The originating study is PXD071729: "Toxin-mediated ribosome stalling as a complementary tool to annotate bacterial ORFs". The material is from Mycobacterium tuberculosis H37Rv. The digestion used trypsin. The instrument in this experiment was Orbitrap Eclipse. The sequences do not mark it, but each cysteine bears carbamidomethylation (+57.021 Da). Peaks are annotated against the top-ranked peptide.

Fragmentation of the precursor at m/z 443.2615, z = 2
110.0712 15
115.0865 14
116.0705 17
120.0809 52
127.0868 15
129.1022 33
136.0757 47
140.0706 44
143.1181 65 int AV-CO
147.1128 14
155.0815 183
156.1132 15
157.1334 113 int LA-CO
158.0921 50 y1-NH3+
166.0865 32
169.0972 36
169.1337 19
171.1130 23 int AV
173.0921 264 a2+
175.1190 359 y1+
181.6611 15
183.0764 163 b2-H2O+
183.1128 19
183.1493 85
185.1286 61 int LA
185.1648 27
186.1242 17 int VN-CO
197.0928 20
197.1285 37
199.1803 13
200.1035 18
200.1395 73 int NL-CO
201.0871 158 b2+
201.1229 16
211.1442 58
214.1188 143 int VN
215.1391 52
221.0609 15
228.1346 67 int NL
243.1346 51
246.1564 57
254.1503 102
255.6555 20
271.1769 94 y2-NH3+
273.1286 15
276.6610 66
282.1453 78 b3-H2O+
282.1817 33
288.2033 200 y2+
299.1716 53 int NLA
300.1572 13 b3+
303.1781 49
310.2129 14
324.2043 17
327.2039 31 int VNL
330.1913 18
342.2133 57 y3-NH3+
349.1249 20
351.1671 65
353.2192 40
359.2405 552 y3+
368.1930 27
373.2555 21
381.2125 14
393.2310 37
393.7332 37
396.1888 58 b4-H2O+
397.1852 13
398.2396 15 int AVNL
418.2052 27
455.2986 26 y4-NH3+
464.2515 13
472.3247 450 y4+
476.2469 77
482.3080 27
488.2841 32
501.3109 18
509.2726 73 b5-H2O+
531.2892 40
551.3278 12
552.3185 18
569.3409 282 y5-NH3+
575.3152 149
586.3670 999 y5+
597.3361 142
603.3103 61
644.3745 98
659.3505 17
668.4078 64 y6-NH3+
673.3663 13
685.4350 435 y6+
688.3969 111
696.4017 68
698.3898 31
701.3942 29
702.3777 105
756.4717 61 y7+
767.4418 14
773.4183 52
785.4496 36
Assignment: EAVNLALR (0.99)
Modifications: none
Elemental formula: C38H68N12O12
Explained intensity: 64%
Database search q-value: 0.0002
From protein: Uncharacterized protein Rv0634A (Rv0634A, P9WKS5)